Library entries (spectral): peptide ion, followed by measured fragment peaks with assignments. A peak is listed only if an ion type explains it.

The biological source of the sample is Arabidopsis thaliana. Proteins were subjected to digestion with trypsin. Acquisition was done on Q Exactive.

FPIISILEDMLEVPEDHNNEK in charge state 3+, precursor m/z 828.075
pic 982.4120 intensité 100 = y8
pic 491.7122 intensité 39 = y8++
pic 1028.5607 intensité 32 = b9
pic 1081.4854 intensité 18 = y9
pic 1210.5201 intensité 15 = y10
pic 641.2990 intensité 12 = y5
pic 1063.0020 intensité 10 = y18++
pic 1006.4609 intensité 9 = y17++
pic 217.1330 intensité 9 = a2
pic 243.1322 intensité 9 = internal LE
pic 358.2103 intensité 8 = b3
pic 245.1263 intensité 8 = b2
pic 756.3221 intensité 7 = y6
pic 183.1479 intensité 7 = internal PI-CO
pic 211.1430 intensité 6 = internal PI
pic 201.1233 intensité 6 = internal IS
pic 1401.7234 intensité 5 = b12
pic 541.2481 intensité 5 = y9++
pic 1119.5544 intensité 5 = y19++
pic 504.2386 intensité 4 = y4
pic 324.2266 intensité 4 = internal PII
pic 1323.6161 intensité 4 = y11
pic 358.1602 intensité 4 = internal LED
pic 443.3007 intensité 4 = a4
pic 471.2961 intensité 4 = b4
pic 1192.5166 intensité 3 = y10-H2O
pic 482.7039 intensité 3 = y8-H2O++
pic 147.1120 intensité 3 = y1
pic 906.4068 intensité 3 = y15++
pic 779.0478 intensité 3 = y20+++
pic 296.1941 intensité 3 = internal IIS-H2O
pic 489.1987 intensité 3 = internal LEDM
pic 199.1796 intensité 3 = internal II-CO
pic 227.1740 intensité 3 = internal II
pic 390.1956 intensité 3 = y3
pic 183.1115 intensité 3 = internal IS-H2O
pic 593.2277 intensité 3 = internal PEDHN
pic 653.4025 intensité 3 = b6-H2O
pic 314.2070 intensité 3 = internal IIS
pic 784.4915 intensité 2 = b7
ID confidence: 0.99

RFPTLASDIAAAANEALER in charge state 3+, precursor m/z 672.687
pic 888.4542 intensité 100 = b8
pic 802.4026 intensité 40 = y7
pic 873.4376 intensité 38 = y8
pic 944.4750 intensité 38 = y9
pic 1015.5140 intensité 30 = y10
pic 731.3652 intensité 29 = y6
pic 536.7910 intensité 22 = b10++
pic 501.2733 intensité 20 = b9++
pic 615.3600 intensité 17 = b5
pic 1001.5407 intensité 16 = b9
pic 488.2800 intensité 15 = y4
pic 1072.5662 intensité 13 = b10
pic 444.7305 intensité 12 = b8++
pic 343.7019 intensité 12 = b6++
pic 572.3101 intensité 12 = b11++
pic 686.3987 intensité 10 = b6
pic 435.7246 intensité 9 = b8-H2O++
pic 175.1190 intensité 8 = y1
pic 617.3269 intensité 7 = y5
pic 1143.6038 intensité 6 = b11
pic 417.2456 intensité 6 = y3
pic 785.3773 intensité 4 = y7-NH3
pic 773.4238 intensité 4 = b7
pic 764.8921 intensité 4 = b15++
pic 714.3388 intensité 3 = y6-NH3
pic 315.1298 intensité 3 = internal ANE
pic 527.7856 intensité 3 = b10-H2O++
pic 599.3140 intensité 3 = y5-H2O
pic 304.1606 intensité 3 = y2
pic 492.2701 intensité 2 = b9-H2O++
pic 256.0927 intensité 2 = internal ASD-H2O
pic 143.0814 intensité 2 = internal AA
pic 214.1196 intensité 2 = internal AAA
pic 274.1026 intensité 2 = internal ASD
pic 400.2185 intensité 2 = y3-NH3
pic 378.2131 intensité 2 = b7-H2O++
pic 186.0870 intensité 2 = internal AN
pic 299.1798 intensité 2 = b5-H2O++
pic 158.0925 intensité 1 = y1-NH3
pic 244.0935 intensité 1 = internal NE
pic 203.0672 intensité 1 = internal SD
pic 185.1277 intensité 1 = internal LA
ID confidence: 0.99